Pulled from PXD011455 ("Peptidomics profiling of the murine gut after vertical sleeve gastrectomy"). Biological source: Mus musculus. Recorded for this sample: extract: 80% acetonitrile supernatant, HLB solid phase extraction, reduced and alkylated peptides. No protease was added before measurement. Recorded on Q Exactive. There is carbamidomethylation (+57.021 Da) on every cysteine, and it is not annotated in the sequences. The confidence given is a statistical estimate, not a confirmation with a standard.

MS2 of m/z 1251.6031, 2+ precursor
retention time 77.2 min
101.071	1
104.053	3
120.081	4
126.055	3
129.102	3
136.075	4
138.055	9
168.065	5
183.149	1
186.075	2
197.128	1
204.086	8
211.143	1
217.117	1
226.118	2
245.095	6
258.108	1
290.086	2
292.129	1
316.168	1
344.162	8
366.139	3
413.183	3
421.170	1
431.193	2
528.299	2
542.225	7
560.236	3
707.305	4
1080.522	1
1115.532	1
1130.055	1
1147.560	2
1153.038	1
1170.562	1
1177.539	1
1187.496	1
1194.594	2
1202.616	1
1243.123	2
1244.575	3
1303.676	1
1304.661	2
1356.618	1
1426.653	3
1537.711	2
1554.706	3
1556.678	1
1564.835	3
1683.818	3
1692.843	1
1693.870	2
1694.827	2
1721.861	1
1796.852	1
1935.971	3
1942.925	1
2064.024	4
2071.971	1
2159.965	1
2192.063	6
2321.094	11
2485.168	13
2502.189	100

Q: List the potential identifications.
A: (+42.01)-AMVSEFLKQARFLENQEQEY, probability 0.99

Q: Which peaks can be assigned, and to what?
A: imm Q at 101.071 | imm M at 104.053 | imm F at 120.081 | imm Y at 136.075 | b2 at 245.095 | a3 at 316.168 | b3 at 344.162 | b4-H2O at 413.183 | y3-H2O at 421.170 | b4 at 431.193 | b5-H2O at 542.225 | b5 at 560.236 | b6 at 707.305 | b10 at 1147.560 | b11 at 1303.676 | y11 at 1426.653 | y12 at 1554.706 | b14 at 1692.843 | y15 at 1942.925 | b17 at 2064.024 | y16 at 2071.971 | b18 at 2192.063 | b19 at 2321.094 | precursor at 2502.189

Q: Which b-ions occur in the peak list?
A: b2, b3, b4, b5, b6, b10, b11, b14, b17, b18 and b19.